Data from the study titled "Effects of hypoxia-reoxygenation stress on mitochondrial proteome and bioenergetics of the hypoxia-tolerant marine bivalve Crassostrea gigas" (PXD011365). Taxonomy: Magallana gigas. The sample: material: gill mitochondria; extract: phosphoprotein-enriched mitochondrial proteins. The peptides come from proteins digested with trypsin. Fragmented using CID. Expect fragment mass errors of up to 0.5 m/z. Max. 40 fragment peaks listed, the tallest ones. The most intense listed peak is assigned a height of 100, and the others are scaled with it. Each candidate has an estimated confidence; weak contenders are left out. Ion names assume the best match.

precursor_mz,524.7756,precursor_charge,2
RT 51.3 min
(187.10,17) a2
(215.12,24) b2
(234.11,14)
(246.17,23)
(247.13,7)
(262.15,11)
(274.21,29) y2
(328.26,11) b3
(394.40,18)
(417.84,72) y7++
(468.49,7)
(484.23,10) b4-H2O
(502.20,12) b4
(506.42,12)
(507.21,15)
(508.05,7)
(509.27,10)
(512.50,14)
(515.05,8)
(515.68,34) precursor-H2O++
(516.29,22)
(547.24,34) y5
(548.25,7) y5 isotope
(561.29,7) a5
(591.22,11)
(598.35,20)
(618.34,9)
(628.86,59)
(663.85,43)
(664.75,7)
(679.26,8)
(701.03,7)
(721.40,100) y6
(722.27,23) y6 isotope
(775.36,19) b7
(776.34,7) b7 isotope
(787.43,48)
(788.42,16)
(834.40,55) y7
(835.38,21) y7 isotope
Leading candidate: TLLC[Propionamide]SADVR (probable, 90%)
Modifications: propionamide on C4
Elemental formula: C43H77N13O15S
Theoretical neutral mass: 1047.5383 Da
Matched intensity: 55%
Backbone bonds with an ion: 4 of 8
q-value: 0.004
Observed mass: 1047.537 Da